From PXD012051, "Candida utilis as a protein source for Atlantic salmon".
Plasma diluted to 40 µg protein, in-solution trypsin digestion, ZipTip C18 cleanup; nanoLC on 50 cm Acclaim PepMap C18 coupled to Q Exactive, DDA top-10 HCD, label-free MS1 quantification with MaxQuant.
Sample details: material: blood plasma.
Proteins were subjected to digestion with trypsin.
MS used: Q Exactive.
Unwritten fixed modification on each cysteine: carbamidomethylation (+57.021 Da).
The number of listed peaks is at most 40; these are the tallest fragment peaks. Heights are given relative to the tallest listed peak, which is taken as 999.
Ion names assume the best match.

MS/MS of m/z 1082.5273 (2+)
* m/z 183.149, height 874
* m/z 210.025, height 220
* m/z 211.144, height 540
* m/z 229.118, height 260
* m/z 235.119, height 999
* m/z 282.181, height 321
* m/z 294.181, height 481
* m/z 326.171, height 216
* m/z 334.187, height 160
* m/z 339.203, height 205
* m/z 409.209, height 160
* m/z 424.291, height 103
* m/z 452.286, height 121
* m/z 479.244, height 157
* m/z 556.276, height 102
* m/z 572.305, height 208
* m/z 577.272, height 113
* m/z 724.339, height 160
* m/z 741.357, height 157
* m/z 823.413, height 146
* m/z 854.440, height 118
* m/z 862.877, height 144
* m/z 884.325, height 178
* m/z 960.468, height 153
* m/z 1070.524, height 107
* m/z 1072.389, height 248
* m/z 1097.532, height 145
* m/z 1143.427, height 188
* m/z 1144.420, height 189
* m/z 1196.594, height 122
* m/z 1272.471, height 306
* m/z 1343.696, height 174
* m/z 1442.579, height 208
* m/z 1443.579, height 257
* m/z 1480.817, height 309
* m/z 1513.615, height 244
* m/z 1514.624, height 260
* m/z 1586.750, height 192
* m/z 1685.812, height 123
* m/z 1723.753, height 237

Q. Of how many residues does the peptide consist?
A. The peptide has 18 residues.

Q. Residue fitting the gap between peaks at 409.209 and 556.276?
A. That is a gap of 147.067, so it matches phenylalanine (F) (residue mass 147.068).

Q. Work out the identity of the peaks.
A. 294.181 -> y2 +FK | 409.209 -> y3 +D | 556.276 -> y4 +F | 741.357 -> y6 +NA | 854.440 -> y7 +L | 1097.532 -> y9 +NE | 1196.594 -> y10 +V | 1586.750 -> y13 +NEF | 1685.812 -> y14 +V | 960.468 -> y16(2+) +PH | 479.244 -> b4 | 334.187 -> internal PHV | 577.272 -> internal PHVNE | 724.339 -> internal PHVNEF

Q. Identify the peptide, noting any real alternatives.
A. IMPHVNEFVNELNAFDFK (confident, 99%)

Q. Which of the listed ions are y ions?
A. y2, y3, y4, y6, y7, y9, y10, y13, y14 and y16.